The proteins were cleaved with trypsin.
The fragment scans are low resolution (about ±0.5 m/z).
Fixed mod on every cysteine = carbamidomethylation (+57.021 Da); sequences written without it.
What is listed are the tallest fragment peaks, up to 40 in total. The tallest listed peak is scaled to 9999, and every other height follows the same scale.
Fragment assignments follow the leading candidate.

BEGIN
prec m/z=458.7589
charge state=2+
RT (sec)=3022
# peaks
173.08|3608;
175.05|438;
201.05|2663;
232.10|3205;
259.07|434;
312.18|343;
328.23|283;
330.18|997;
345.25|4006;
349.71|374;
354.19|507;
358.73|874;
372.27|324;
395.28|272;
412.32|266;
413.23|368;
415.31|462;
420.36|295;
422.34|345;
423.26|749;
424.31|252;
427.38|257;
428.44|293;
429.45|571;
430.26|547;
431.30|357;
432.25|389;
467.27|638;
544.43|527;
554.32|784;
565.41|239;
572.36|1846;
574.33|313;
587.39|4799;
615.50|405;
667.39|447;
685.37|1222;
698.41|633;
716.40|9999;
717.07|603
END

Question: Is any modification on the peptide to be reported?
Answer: No modifications to list.

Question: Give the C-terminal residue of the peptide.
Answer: It is arginine (R).

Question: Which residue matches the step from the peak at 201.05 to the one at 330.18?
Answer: Difference 129.13, in line with glutamate (E) (residue mass 129.04).

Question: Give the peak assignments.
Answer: 175.05 = y1 +R, 232.10 = y2 +G, 345.25 = y3 +I, 587.39 = y5 +EL, 716.40 = y6 +E, 358.73 = y6++, 201.05 = b2 +SL, 330.18 = b3 +E, 572.36 = b5 +EL, 685.37 = b6 +I, 328.23 = y3-NH3, 698.41 = y6-H2O, 312.18 = b3-H2O, 554.32 = b5-H2O, 667.39 = b6-H2O, 173.08 = a2

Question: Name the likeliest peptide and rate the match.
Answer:
1. SLEELIGR | 99%

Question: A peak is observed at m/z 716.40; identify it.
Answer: Assignment for m/z 716.40: y6, i.e. the last 6 residues (EELIGR), charge 1+.

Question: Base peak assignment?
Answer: The signal at m/z 716.40 corresponds to y6, namely the last 6 residues (EELIGR), charge 1+.

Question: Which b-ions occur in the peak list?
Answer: b2, b3, b5 and b6.

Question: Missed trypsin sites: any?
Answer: No missed sites.